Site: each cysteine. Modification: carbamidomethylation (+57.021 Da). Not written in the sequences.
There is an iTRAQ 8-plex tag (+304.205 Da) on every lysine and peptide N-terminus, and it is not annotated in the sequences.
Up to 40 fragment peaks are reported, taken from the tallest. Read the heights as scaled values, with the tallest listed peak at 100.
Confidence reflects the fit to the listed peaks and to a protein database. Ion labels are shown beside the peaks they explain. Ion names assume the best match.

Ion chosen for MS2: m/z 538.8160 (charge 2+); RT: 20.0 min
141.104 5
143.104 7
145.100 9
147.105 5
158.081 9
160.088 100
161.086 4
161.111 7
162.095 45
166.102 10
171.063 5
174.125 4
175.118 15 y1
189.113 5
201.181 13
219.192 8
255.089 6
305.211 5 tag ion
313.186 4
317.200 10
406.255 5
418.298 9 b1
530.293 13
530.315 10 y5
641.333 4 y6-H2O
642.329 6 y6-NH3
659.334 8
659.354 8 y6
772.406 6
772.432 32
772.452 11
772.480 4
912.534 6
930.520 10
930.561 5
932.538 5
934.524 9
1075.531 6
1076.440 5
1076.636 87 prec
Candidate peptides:
- LEAGLNR [0.90]
Modified residues: only the fixed ones
Calculated monoisotopic mass: 1075.6293 Da
Matched intensity: 27%
Cleavages seen: 3 of 6
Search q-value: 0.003
Observed mass: 1075.617 Da
Order not shown by the fragments: A3-N6

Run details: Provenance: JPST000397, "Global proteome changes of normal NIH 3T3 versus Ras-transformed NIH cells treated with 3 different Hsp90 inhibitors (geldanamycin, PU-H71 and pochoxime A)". Sample from Mus musculus. Recorded for this sample: material: cultured fibroblast cells; time: 24 h treatment; medium: DMEM with 10% fetal bovine serum; mixed in run: normal NIH-3T3 and Ras-transformed NIH-3T3 cells treated with vehicle (DMSO), geldanamycin, PU-H71 or pochoxime A. The peptides result from digestion with trypsin. Instrument for these spectra: TripleTOF 5600.